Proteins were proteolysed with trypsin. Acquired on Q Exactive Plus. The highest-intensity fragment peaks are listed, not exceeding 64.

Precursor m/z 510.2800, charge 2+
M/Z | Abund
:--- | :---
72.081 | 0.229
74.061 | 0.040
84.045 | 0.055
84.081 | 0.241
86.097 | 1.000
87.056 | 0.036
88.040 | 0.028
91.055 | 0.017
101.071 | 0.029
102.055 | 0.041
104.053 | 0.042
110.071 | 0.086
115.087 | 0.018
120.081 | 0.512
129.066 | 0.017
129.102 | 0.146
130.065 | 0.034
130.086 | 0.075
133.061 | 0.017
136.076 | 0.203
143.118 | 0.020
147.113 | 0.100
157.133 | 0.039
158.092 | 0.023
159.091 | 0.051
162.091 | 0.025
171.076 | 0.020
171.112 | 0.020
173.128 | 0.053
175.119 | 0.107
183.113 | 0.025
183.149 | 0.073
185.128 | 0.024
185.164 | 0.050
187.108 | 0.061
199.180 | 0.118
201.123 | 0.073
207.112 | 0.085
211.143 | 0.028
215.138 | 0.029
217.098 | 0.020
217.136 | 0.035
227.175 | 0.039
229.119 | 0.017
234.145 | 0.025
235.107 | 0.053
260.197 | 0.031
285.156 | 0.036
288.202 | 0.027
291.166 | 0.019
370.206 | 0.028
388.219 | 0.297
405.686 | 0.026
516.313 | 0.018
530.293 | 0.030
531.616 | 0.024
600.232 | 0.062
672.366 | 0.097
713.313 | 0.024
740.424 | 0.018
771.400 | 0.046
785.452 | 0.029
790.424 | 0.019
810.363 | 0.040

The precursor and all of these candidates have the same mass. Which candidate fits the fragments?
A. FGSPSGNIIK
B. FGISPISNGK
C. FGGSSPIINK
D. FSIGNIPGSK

Best fit: D

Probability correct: 0.99
Fragment matches:
84.081: immonium K-NH3
86.097: immonium L/I
87.056: immonium N
120.081: immonium F
129.102: y1-H2O
130.086: y1-NH3
143.118: internal IG-CO
147.113: y1
171.112: internal IG
173.128: internal SI-CO
183.113: internal SI-H2O
183.149: internal IP-CO
201.123: internal SI
207.112: a2
211.143: internal IP
217.098: b2-H2O
234.145: y2
235.107: b2
285.156: internal IGN
291.166: y3
370.206: y4-H2O
388.219: y4
672.366: y7
785.452: y8